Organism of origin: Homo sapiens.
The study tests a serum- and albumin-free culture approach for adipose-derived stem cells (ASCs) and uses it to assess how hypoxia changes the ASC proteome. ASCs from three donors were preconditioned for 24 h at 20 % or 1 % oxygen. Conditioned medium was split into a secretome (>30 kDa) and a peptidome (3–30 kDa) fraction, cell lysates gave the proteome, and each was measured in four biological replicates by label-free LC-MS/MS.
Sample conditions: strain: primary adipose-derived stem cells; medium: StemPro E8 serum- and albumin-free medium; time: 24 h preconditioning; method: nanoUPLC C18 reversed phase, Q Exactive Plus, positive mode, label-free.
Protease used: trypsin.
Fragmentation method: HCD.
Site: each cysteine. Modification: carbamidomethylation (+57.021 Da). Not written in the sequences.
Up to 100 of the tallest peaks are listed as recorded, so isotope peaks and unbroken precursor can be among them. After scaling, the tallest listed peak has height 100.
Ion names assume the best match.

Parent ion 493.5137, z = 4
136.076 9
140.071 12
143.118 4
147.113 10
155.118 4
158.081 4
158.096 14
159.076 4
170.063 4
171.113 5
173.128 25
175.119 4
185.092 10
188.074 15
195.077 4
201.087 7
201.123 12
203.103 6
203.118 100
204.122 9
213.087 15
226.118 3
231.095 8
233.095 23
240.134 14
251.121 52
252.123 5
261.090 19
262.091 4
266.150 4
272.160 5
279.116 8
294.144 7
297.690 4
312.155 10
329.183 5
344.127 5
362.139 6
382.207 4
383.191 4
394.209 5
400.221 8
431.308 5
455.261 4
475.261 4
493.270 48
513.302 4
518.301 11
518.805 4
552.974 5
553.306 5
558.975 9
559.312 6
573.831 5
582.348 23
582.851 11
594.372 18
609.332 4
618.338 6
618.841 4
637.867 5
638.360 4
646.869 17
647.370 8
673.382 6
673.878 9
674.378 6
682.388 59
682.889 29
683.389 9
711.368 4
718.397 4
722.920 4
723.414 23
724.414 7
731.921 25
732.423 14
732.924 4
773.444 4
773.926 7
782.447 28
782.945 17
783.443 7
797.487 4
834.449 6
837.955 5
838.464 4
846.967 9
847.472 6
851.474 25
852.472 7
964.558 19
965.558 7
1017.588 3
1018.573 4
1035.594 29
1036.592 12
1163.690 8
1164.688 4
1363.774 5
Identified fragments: 136.08 [imm(Y)], 143.12 [int(VA-CO)], 147.11 [y1], 171.11 [int(VA)], 173.13 [int(TV-CO)], 201.09 [int(AE)], 201.12 [int(TV)], 233.10 [int(ME-CO)], 251.12 [a2], 252.12 [a2 iso1], 261.09 [int(ME)], 262.09 [int(ME) iso1], 272.16 [int(TVA)], 279.12 [b2], 297.69 [y4++], 329.18 [int(AEK)], 344.13 [int(MET-H2O)], 362.14 [int(MET)], 400.22 [int(AEKA)], 431.31 [y3], 455.26 [y11+++], 518.30 [y8++], 518.81 [y8++ iso1], 573.83 [y9-NH3++], 582.35 [y9++], 582.85 [y9++ iso1], 594.37 [y4], 637.87 [y10-H2O++], 638.36 [y10-NH3++], 646.87 [y10++], 647.37 [y10++ iso1], 673.38 [y11-H2O++], 673.88 [y11-NH3++], 674.38 [y11-NH3++ iso1], 682.39 [y11++], 682.89 [y11++ iso1], 683.39 [y11++ iso2], 722.92 [y12-H2O++], 723.41 [y5], 724.41 [y5 iso1], 731.92 [y12++], 732.42 [y12++ iso1], 732.92 [y12++ iso2], 773.44 [y13-H2O++], 773.93 [y13-NH3++], 782.45 [y13++], 782.95 [y13++ iso1], 783.44 [y13++ iso2], 834.45 [y6-NH3], 837.96 [y14-H2O++], 846.97 [y14++], 847.47 [y14++ iso1], 851.47 [y6], 852.47 [y6 iso1], 964.56 [y7], 965.56 [y7 iso1], 1017.59 [y8-H2O], 1018.57 [y8-NH3], 1035.59 [y8], 1036.59 [y8 iso1], 1163.69 [y9], 1164.69 [y9 iso1], 1363.77 [y11]
Top candidate: FMETVAEKALQEYRKK
Certainty: confident, 99%
Modified residues: none
Molecular formula: C88H143N23O26S
Precursor error: -1.9 ppm
Explained intensity: 66%
Bonds covered: 13 of 15
Organism: Homo sapiens
Neutral mass: 1970.026 Da